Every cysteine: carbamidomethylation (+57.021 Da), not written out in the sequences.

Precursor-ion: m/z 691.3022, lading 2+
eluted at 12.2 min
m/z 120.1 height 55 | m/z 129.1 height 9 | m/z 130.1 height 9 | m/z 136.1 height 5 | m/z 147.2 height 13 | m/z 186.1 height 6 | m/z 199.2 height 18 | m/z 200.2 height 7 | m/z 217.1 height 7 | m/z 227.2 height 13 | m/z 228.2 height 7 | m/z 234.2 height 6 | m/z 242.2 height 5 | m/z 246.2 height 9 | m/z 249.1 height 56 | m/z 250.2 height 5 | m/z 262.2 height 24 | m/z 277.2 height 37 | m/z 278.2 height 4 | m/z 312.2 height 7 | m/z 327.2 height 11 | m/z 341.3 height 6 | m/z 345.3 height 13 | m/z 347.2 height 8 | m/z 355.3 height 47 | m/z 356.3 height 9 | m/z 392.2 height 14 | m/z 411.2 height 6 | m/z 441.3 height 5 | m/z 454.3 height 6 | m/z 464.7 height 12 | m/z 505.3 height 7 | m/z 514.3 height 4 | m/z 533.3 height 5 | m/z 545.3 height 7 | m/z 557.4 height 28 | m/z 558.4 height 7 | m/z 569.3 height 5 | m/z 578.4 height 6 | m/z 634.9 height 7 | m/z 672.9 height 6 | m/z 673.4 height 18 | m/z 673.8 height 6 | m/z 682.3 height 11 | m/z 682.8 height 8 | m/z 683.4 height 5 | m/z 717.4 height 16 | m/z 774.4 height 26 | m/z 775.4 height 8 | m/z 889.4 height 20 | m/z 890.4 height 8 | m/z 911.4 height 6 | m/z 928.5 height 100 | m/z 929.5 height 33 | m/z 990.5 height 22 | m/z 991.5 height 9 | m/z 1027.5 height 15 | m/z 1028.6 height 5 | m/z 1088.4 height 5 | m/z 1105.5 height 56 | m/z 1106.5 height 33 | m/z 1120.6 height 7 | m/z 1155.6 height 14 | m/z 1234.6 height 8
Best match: FEDTDGCPDVVK [very high, 99%]
Modifications: only the fixed ones
Elemental formula: C58H88N14O23S
Calculated monoisotopic mass: 1380.5867 Da
Intensity explained: 45%
Bond coverage: 10 of 11
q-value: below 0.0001
Protein's organism: Nitrosopumilus maritimus
Fragment assignments: 147.2 -> y(1) | 246.2 -> y(2) | 345.3 -> y(3) | 557.4 -> y(5) | 717.4 -> y(6) | 774.4 -> y(7) | 889.4 -> y(8) | 990.5 -> y(9) | 1105.5 -> y(10) | 1234.6 -> y(11) | 277.2 -> b(2) | 392.2 -> b(3) | 129.1 -> y(1)-H2O | 130.1 -> y(1)-NH3 | 327.2 -> y(3)-H2O | 1088.4 -> y(10)-NH3 | 249.1 -> a(2) | 682.3 -> prec-H2O^2+ | 558.4 -> y(5) 13C | 775.4 -> y(7) 13C | 890.4 -> y(8) 13C | 991.5 -> y(9) 13C | 1106.5 -> y(10) 13C

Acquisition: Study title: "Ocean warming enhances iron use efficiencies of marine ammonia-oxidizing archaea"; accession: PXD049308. The sample comes from Nitrosopumilus maritimus SCM1. The sample: strain: SCM1; material: whole cells; medium: trace metal clean medium with 1 mM ammonia. Digestion of the proteins employed trypsin. Instrument = Orbitrap Fusion. MS2 resolution: low (0.5 m/z tolerance).